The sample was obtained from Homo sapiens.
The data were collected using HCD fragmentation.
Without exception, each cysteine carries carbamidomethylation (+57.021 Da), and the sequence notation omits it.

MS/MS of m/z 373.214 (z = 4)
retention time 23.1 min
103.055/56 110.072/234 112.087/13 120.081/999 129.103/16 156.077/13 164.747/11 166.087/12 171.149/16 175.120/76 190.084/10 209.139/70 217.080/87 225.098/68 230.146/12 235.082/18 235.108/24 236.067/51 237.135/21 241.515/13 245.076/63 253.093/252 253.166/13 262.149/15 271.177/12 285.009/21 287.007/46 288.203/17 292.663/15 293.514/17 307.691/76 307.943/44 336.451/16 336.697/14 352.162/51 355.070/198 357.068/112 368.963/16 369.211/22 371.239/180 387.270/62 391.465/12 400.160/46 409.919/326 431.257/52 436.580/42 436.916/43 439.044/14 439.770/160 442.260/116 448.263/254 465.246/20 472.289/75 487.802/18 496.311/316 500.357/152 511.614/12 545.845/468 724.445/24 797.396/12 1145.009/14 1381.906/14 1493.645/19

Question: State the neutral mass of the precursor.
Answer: From (m/z − 1.00728) × 4 we get 1488.827 Da.

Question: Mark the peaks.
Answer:
  175.120 y(1)
  262.149 y(2)
  472.289 y(4)
  371.239 y(6)++
  439.770 y(7)++
  293.514 y(7)+++
  496.311 y(8)++
  545.845 y(9)++
  409.919 y(10)+++
  307.691 y(10)++++
  448.263 y(11)+++
  336.451 y(11)++++
  400.160 b(3)
  724.445 y(6)-NH3
  431.257 y(7)-NH3++
  487.802 y(8)-NH3++
  235.108 a(2)
  368.963 precursor-NH3++++
  209.139 int(HV-CO)
  225.098 int(DH-CO)
  237.135 int(HV)
  253.093 int(DH)
  352.162 int(DHV)
  465.246 int(DHVL)
  110.072 imm(H)
  112.087 imm(R-NH3)
  120.081 imm(F)
  307.943 y(10)++++ isotope
  369.211 precursor-NH3++++ isotope

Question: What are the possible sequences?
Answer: FDHVLHLRPLSR (prob. 99%)